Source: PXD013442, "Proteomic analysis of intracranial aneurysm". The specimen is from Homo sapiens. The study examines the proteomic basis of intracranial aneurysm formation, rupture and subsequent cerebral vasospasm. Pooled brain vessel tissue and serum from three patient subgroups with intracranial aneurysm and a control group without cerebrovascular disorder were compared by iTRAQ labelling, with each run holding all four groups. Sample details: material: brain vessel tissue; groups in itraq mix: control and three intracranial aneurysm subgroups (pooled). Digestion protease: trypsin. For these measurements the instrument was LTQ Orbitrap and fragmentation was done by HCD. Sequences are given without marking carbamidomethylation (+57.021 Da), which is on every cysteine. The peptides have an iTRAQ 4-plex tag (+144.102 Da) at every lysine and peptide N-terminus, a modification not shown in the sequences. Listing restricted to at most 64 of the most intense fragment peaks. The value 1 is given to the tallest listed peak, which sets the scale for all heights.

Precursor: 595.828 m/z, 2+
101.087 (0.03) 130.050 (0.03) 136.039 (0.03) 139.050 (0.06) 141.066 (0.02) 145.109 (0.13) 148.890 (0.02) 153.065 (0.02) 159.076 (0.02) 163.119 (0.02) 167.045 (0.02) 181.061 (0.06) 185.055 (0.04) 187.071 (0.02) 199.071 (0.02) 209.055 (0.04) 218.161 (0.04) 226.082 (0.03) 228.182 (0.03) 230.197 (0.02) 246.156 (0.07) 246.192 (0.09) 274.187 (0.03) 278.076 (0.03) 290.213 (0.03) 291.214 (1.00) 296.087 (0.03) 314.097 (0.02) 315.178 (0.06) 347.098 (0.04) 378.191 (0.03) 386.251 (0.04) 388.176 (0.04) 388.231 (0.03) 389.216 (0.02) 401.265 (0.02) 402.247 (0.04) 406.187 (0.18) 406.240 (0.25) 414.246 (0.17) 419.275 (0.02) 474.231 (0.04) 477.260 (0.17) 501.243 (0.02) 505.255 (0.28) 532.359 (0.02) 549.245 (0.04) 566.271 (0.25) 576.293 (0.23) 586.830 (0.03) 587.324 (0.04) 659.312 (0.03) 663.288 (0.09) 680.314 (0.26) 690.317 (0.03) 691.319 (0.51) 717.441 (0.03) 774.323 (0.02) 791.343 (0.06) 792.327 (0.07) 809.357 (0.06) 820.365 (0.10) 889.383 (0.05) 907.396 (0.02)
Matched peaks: 145.109 is intact tag, 246.156 is a1, 274.187 is y1-NH3, 291.214 is y1, 401.265 is y2-H2O, 402.247 is y2-NH3, 419.275 is y2, 474.231 is b3, 532.359 is y3, 586.830 is precursor-H2O 2+, 587.324 is precursor-NH3 2+, 659.312 is b5, 717.441 is y5
Match: EAEGQLQK (fairly high)
Molecular formula: C45[13C]6H87N13[15N]2O17; Calculated monoisotopic mass: 1189.6546 Da; Matched intensity: 28%; Bonds covered: 4 of 7; Protein match: Plectin (PLEC, Q15149); Residues: 870-877